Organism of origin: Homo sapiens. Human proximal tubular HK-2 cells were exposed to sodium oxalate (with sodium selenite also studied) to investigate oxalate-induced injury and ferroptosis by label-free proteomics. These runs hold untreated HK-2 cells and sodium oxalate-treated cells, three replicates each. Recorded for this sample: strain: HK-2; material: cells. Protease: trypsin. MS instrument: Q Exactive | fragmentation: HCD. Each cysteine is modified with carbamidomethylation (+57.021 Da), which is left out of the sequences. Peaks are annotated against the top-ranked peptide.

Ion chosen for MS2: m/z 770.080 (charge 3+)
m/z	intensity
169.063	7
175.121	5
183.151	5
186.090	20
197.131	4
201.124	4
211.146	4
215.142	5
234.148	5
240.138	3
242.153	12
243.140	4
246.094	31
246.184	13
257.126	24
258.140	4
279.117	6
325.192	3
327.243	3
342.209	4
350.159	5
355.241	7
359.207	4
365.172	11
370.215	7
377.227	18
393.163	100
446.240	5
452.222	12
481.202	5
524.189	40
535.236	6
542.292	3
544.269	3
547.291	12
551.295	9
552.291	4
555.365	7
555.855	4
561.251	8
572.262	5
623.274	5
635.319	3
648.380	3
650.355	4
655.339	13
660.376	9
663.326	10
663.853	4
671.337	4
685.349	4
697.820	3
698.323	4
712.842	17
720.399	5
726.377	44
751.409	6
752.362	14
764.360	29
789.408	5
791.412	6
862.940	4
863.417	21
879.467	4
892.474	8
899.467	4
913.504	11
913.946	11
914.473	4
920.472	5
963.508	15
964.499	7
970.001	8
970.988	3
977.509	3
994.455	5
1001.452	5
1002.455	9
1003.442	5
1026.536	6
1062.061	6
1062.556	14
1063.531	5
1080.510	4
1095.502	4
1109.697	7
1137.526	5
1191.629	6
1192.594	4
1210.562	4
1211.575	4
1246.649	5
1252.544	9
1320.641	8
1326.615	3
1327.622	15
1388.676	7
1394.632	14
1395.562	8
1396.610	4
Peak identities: 234.148 (y2), 452.222 (y4), 551.295 (y5), 650.355 (y6), 892.474 (y8), 963.508 (y9), 1062.556 (y10), 1191.629 (y11), 1320.641 (y12), 789.408 (y14^2), 862.940 (y15^2), 970.001 (y17^2), 1026.536 (y18^2), 1062.061 (y19^2), 186.090 (b2), 257.126 (b3), 370.215 (b4), 1246.649 (b11), 879.467 (b16^2), 169.063 (b2-NH3), 920.472 (b17-NH3^2)
Candidates:
1. GQALITFEKEEVAQNVVSMSK [0.99]
Mods: none | Elemental formula: C100H166N26O34S | Calculated mass: 2307.1780 Da | Bonds covered: 14 of 20 | Protein: N-myc-interactor (NMI, Q13287) | Protein positions: 103-123